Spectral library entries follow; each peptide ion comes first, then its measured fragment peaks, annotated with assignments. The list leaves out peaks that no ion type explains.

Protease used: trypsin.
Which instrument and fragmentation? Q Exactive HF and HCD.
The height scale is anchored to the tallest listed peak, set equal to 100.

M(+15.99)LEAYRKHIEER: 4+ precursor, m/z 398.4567
110.07: 54 [Imm-H]
112.09: 15 [Imm-R-NH3]
136.08: 57 [Imm-Y]
175.12: 94 [y1]
197.13: 14 [b2-CH4SO]
233.13: 15 [a2]
304.16: 98 [y2]
342.18: 31 [y5(2+)]
382.46: 100 [p-CH4SO(4+)]
382.71: 74 [p-CH4SO(4+) iso1]
401.22: 20 [y9(3+)]
415.19: 24 [y3-H2O]
433.20: 78 [y3]
445.74: 15 [b7-H2O(2+)]
546.29: 40 [y4]
601.33: 51 [y9(2+)]
656.84: 20 [y10-H2O(2+)]
665.85: 37 [y10(2+)]
683.35: 19 [y5]
Confidence: high